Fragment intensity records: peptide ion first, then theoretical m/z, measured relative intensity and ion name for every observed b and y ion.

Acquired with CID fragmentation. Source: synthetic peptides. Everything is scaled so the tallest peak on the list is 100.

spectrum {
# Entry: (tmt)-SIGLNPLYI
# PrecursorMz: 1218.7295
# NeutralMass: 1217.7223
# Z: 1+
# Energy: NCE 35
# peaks
430.286, 19.0 b2;
487.308, 8.0 b3;
505.302, 1.0 y4;
600.392, 13.0 b4;
714.435, 59.0 b5;
811.488, 8.0 b6;
902.535, 2.0 y8;
924.572, 36.0 b7;
1087.635, 100.0 b8
}

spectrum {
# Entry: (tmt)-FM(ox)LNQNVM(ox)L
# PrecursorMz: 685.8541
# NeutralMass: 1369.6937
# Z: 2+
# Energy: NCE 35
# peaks
279.137, 39.0 y2;
377.239, 3.0 b1;
378.206, 7.0 y3;
492.249, 7.0 y4;
524.274, 5.0 b2;
620.307, 100.0 y5;
637.358, 10.0 b3;
734.350, 5.0 y6;
751.401, 9.0 b4;
847.434, 2.0 y7;
879.460, 14.0 b5;
993.503, 13.0 b6;
994.470, 8.0 y8;
1092.571, 92.0 b7
}

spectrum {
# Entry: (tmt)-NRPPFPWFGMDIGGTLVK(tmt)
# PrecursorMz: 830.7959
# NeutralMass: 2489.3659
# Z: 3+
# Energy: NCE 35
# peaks
344.213, 1.0 b1;
376.276, 12.0 y1;
421.248, 1.0 b5^2+;
458.805, 2.0 y7^2+;
469.774, 1.0 b6^2+;
475.344, 10.0 y2;
500.314, 3.0 b2;
562.814, 2.0 b7^2+;
588.428, 6.0 y3;
597.367, 1.0 b3;
636.348, 6.0 b8^2+;
664.859, 8.0 b9^2+;
689.476, 4.0 y4;
730.379, 7.0 b10^2+;
746.497, 8.0 y5;
787.892, 100.0 b11^2+;
803.519, 27.0 y6;
841.488, 3.0 b5;
844.434, 7.0 b12^2+;
872.945, 11.0 b13^2+;
898.984, 2.0 y14^2+;
901.456, 6.0 b14^2+;
916.603, 18.0 y7;
938.541, 3.0 b6;
951.980, 10.0 b15^2+;
996.037, 4.0 y16^2+;
1008.522, 9.0 b16^2+;
1031.630, 4.0 y8;
1058.056, 13.0 b17^2+;
1074.087, 1.0 y17^2+;
1124.620, 2.0 b7;
1162.670, 1.0 y9;
1219.692, 3.0 y10;
1271.689, 1.0 b8;
1366.760, 1.0 y11;
1574.778, 1.0 b11
}

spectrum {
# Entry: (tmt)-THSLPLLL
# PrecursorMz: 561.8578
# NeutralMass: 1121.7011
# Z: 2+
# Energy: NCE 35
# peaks
245.186, 3.0 y2;
334.700, 2.0 b4^2+;
383.226, 6.0 b5^2+;
439.768, 72.0 b6^2+;
455.323, 34.0 y4;
468.277, 2.0 b2;
496.311, 100.0 b7^2+;
555.309, 2.0 b3;
668.393, 50.0 b4;
878.530, 5.0 b6
}

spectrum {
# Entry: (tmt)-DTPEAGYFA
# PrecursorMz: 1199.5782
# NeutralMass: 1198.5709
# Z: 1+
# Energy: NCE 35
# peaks
345.197, 5.0 b1;
446.245, 17.0 b2;
528.245, 1.0 y5;
543.298, 2.0 b3;
672.340, 43.0 b4;
743.377, 35.0 b5;
754.341, 14.0 y7;
800.399, 42.0 b6;
855.388, 6.0 y8;
963.462, 100.0 b7;
1110.531, 80.0 b8
}